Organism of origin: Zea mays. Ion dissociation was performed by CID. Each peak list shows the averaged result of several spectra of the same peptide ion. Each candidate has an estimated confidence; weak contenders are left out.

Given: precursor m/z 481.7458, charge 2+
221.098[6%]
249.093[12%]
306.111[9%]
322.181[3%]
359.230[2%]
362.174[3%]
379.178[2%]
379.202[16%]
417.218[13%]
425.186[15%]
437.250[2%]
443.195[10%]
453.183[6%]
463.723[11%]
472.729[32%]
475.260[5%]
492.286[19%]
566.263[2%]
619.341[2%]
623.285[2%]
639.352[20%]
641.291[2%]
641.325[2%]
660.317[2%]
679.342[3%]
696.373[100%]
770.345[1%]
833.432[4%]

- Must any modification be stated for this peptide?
  No, there is none to report.

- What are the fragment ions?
  249.09 b2-H2O, 306.11 b3-H2O, 322.18 y2, 362.17 y3-NH3, 379.20 y3, 417.22 y7^2, 453.18 b4-H2O, 472.73 prec-H2O^2, 475.26 y4-NH3, 492.29 y4, 566.26 b5-H2O, 623.29 b6-H2O, 639.35 y5, 641.29 b6, 679.34 y6-NH3, 696.37 y6, 770.35 b7-H2O, 833.43 y7

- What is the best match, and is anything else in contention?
  EHGFLGFR 99%

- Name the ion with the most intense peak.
  m/z 696.373 = y6; the last 6 residues (GFLGFR), charge 1+.

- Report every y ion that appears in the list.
  y2, y3, y4, y5, y6 and y7.

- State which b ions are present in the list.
  b6.

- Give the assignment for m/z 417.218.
  m/z 417.218 represents y7^2, namely the last 7 residues (HGFLGFR), charge 2+.